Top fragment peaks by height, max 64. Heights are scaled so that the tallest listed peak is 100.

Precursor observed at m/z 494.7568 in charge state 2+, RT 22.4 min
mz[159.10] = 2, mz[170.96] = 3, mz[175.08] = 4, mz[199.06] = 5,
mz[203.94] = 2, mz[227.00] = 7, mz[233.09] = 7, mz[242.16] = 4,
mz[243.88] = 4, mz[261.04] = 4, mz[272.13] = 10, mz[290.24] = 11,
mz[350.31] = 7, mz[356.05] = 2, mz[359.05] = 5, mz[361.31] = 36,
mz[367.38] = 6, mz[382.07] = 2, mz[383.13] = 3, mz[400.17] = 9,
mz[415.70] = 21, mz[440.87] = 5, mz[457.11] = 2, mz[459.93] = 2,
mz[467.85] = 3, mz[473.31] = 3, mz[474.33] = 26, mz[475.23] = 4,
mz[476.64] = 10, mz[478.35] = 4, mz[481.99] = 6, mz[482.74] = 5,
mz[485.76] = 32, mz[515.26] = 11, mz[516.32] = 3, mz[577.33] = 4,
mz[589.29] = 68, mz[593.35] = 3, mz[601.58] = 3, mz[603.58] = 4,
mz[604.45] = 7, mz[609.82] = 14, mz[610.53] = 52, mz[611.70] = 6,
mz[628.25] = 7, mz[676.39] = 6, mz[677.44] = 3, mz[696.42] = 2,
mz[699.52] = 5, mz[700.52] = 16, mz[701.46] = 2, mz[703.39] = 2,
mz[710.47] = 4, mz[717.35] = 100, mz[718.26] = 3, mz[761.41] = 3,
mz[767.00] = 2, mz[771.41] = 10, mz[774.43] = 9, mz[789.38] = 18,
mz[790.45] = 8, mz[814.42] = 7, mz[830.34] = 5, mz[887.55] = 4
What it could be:
  TGIQDIADR - confident
Mods: none
Mass error: +0.5 ppm
Explained intensity: 56%
Assignments: 175.08 is y1; 290.24 is y2; 361.31 is y3; 474.33 is y4; 589.29 is y5; 717.35 is y6; 415.70 is y7++; 887.55 is y8; 159.10 is b2; 272.13 is b3; 400.17 is b4; 515.26 is b5; 628.25 is b6; 814.42 is b8; 383.13 is b4-NH3; 485.76 is precursor-H2O++; 475.23 is y4 iso1; 516.32 is b5 iso1; 718.26 is y6 iso1

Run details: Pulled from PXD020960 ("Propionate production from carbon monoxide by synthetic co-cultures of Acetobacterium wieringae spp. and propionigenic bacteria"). Organisms in this study: Acetobacterium wieringae and Anaerotignum neopropionicum DSM 3847. Sample conditions: strain: Acetobacterium wieringae strain JM + Anaerotignum neopropionicum DSM 3847; material: cell pellet; treatment: carbon monoxide with 20 mM acetate; medium: basal medium with 1 mM formate, 0.1 g/L yeast extract, 20 mM acetate, CO/N2/CO2 (50:30:20) headspace; time: day 15; extract: SDS lysate, in-gel trypsin digest; fraction: gel slice 3. enzyme=trypsin. Instrument: LTQ Orbitrap; fragmentation: CID. Fragment m/z values are accurate only to about 0.5.